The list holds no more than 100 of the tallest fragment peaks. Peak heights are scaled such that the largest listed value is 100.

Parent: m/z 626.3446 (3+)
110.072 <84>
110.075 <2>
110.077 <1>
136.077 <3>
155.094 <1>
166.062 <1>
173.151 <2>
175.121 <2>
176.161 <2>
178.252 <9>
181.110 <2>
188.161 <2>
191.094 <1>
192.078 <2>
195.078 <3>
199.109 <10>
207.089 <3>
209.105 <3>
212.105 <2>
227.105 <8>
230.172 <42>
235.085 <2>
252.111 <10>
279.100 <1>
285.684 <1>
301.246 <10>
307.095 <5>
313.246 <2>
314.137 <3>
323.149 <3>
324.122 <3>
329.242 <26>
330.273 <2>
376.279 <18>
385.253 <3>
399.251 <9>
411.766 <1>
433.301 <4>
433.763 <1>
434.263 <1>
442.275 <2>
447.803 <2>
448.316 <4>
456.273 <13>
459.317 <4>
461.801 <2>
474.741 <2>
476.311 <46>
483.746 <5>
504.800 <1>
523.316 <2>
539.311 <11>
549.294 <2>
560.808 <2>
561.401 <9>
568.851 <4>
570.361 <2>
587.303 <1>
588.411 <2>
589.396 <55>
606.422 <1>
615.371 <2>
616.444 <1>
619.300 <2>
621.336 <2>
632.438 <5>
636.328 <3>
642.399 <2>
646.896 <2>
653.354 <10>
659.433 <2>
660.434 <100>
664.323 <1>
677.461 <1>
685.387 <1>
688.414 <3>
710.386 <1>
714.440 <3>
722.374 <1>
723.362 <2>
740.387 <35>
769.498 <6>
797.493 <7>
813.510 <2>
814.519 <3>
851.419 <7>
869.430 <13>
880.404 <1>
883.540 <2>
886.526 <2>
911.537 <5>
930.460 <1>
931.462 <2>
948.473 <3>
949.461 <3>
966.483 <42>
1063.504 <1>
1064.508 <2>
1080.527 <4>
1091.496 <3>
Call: [+229.1629]-VFIAHNPESNM[+31.9898]K[+229.1629], probability 0.90
Molecular formula: C77[13C]8H135N19[15N]2O24S | Monoisotopic mass: 1875.9919 Da | Bond coverage: 11 of 11 | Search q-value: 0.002 | Taxon: Desulfitobacterium hafniense | Order taken from the database: none
Peak annotations: y1 (376.279) | y2 (539.311) | y3 (653.354) | y4 (740.387) | y5 (869.430) | y6 (966.483) | y6^2 (483.746) | y7 (1080.527) | b1 (329.242) | b2 (476.311) | b3 (589.396) | b4 (660.434) | b5 (797.493) | b5^2 (399.251) | b6 (911.537) | b6^2 (456.273) | b7^2 (504.800) | y3-NH3 (636.328) | y4-H2O (722.374) | y4-NH3 (723.362) | y5-H2O (851.419) | y6-H2O (948.473) | y6-NH3 (949.461) | y6-H2O^2 (474.741) | y7-NH3 (1063.504) | b8-NH3^2 (560.808) | a1 (301.246) | a2 (448.316) | a3 (561.401) | a4 (632.438) | a5 (769.498) | a6 (883.540) | AH-CO internal (181.110) | PE-CO internal (199.109) | AH internal (209.105) | NP internal (212.105) | PE internal (227.105) | HN internal (252.111) | PES internal (314.137) | AHN internal (323.149) | H immonium (110.072) | cleaved tag (230.172) | y7-NH3 M+1 (1064.508)

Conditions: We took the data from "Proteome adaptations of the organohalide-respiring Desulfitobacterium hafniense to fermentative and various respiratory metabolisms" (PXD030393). Species: Desulfitobacterium hafniense DCB-2. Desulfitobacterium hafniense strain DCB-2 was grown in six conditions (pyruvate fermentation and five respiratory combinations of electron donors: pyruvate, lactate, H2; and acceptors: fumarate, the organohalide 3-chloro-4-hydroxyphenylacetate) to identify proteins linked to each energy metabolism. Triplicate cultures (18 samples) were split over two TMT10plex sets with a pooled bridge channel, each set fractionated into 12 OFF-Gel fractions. Sample details: strain: DCB-2; material: cells; extract: OFF-Gel peptide fraction; fraction: 09. The protease used was trypsin. Mass spectrometer: Orbitrap Fusion Lumos. Fragmentation method: HCD.